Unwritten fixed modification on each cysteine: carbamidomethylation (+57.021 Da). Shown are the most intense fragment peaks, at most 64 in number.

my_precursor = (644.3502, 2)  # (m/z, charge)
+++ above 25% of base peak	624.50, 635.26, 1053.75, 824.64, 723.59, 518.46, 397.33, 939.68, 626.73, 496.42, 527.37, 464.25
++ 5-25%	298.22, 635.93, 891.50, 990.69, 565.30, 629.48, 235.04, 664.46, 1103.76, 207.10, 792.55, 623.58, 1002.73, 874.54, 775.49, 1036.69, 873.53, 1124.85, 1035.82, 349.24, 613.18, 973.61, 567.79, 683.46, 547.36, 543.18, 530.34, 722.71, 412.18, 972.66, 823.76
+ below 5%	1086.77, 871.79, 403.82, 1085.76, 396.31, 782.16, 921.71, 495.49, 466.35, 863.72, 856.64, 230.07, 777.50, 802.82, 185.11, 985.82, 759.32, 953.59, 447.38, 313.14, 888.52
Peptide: YANDTVQVVLR[+10.0083] (moderate, 65%); YANDTVQVVIR[+10.0083] (very weak, 30%)
The I/L forms fit the peaks equally well.
Observed mass: 1286.686 Da
Peak labels for the leading candidate: 185.11: y1; 207.10: a2; 298.22: y2; 349.24: b3; 397.33: y3; 447.38: b4-NH3; 464.25: b4; 496.42: y4; 518.46: y9-H2O++; 527.37: y9++; 547.36: b5-H2O; 565.30: b5; 624.50: y5; 635.26: precursor-H2O++; 664.46: b6; 723.59: y6; 775.49: b7-NH3; 792.55: b7; 824.64: y7; 873.53: b8-H2O; 874.54: b8-NH3; 891.50: b8; 921.71: y8-H2O; 939.68: y8; 972.66: b9-H2O; 973.61: b9-NH3; 990.69: b9; 1036.69: y9-NH3; 1053.75: y9; 1085.76: b10-H2O; 1086.77: b10-NH3; 1103.76: b10; 1124.85: y10

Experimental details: Sample: Staphylococcus aureus subsp. aureus str. Newman. Experimental condition: strain: Newman; material: cells; medium: chemically defined medium without methionine; treatment: methionine addition after methionine deprivation; dose: 10 mM methionine. The digesting enzyme was trypsin. Low-resolution MS/MS; allow 0.5 m/z on fragment masses.